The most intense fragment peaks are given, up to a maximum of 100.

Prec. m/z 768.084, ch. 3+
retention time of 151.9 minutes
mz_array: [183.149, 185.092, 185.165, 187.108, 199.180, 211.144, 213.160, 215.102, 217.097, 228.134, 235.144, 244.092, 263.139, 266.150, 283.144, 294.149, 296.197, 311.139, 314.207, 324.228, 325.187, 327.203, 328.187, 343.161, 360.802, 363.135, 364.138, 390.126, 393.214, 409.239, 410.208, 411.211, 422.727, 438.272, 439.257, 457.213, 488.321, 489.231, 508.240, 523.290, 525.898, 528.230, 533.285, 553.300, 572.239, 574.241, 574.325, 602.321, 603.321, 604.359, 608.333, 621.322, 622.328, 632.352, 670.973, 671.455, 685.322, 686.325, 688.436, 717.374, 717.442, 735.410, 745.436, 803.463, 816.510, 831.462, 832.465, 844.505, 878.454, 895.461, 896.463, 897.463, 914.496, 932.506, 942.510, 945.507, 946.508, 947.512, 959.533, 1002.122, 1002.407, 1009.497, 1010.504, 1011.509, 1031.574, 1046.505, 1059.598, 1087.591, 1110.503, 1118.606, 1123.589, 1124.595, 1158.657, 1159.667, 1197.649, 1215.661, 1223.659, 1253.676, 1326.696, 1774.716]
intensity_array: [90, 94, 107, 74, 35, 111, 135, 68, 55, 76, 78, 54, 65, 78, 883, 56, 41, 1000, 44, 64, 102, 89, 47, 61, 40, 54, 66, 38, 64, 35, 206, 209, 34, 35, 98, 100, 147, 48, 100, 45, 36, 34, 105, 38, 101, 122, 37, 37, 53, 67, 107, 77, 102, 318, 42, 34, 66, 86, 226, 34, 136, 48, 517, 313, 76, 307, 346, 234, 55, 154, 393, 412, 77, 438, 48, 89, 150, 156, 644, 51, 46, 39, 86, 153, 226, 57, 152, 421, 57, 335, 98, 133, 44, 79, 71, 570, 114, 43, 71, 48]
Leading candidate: RFQTVIVDQPSVEDTVSILR (0.99)
Molecular formula: C101H168N28O33 | Calculated monoisotopic mass: 2301.2329 Da | Matched intensity: 40% | Cleavages seen: 12 of 19 | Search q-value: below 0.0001 | Residues whose order the peaks leave open: R1-T4, T15-V16, S17-R20
Annotation: 959.533 b8, 1215.661 y11, 745.436 b6, 932.506 y8, 1087.591 b9, 1118.606 y10, 632.352 b5, 803.463 y7, 844.505 b7, 688.436 y6, 1031.574 y9, 1059.598 a9, 488.321 y4, 717.442 a6, 608.333 y11 2+, 533.285 b4, 914.496 y8-H2O, 816.510 a7, 1197.649 y11-H2O, 1326.696 y12-NH3, 604.359 a5, 343.161 VDQ internal, 942.510 b8-NH3, 328.187 IVD internal, 314.207 TVI internal, 1253.676 b11-H2O, 296.197 TVI-H2O internal, 528.230 PSVED internal

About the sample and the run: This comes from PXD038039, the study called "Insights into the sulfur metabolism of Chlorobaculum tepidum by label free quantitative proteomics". Species: Chlorobaculum tepidum TLS. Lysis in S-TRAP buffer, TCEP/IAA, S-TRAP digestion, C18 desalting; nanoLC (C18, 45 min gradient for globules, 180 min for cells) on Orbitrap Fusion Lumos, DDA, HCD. Conditions of this sample: material: whole cell lysate; time: 40 hours post incubation. Digestion protease: trypsin. Fragmentation: HCD.